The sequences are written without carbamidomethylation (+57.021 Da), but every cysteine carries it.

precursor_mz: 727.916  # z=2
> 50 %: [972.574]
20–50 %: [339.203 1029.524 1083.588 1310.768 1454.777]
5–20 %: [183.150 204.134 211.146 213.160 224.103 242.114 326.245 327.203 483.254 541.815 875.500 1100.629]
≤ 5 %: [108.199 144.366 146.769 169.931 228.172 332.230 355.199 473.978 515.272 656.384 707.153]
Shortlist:
1) GSPIQPTLESLKGK	90%
PTMs: none; Matched intensity: 63%; Backbone bonds with an ion: 6 of 13; Neutral mass: 1453.817 Da; Residues whose order the peaks leave open: G1-S2, P6-L11, G13-K14
Fragment assignments: 204.134 is y2+, 332.230 is y3+, 972.574 is y9+, 1100.629 is y10+, 1310.768 is y12+, 242.114 is b3+, 355.199 is b4+, 483.254 is b5+, 541.815 is y10-H2O++, 224.103 is b3-H2O+, 327.203 is a4+, 183.150 is int. PI-CO, 211.146 is int. PI, 339.203 is int. PIQ

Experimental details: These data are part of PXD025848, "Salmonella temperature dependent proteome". The sample was obtained from Salmonella enterica subsp. enterica serovar Typhimurium str. 14028S. Conditions of this sample: strain: 14028s (NCTC 12023); genotype: wild type; material: whole cell lysate; treatment: growth temperature 20 °C; medium: LB medium. Digestion was done with trypsin. What were the spectra measured on? Q Exactive.